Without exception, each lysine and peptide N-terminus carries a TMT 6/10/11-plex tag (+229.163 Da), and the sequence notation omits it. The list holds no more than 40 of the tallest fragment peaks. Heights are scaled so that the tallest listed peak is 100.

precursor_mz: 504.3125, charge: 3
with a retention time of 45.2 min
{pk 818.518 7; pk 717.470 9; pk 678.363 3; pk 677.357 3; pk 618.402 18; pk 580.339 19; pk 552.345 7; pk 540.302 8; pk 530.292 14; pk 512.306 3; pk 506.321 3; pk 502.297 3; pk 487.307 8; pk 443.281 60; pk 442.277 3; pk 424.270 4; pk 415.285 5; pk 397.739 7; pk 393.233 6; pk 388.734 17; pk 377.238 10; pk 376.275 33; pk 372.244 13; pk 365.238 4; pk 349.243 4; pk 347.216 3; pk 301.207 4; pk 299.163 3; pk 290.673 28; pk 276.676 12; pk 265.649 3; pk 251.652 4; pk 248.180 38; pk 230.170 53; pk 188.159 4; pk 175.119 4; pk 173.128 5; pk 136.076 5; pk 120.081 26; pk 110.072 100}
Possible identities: {"AAAHLTVIEK": 0.99}
Elemental formula: C63[13C]8H121N15[15N]2O18 | Calculated monoisotopic mass: 1509.9285 Da | Precursor mass error: -8.5 ppm | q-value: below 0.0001 | Observed mass: 1509.916 Da
Marked peaks:
110.072: H immonium
230.170: tag ion
290.673: b4^2
301.207: b1
347.216: b5^2
372.244: b2
376.275: y1
388.734: b6-H2O^2
397.739: b6^2
415.285: a3
443.281: b3
487.307: y2-H2O
552.345: a4
580.339: b4
618.402: y3
717.470: y4
818.518: y5

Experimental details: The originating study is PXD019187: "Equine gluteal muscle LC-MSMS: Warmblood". This sample is of Equus caballus origin. For digestion, trypsin was used. Mass spectrometer: Q Exactive HF.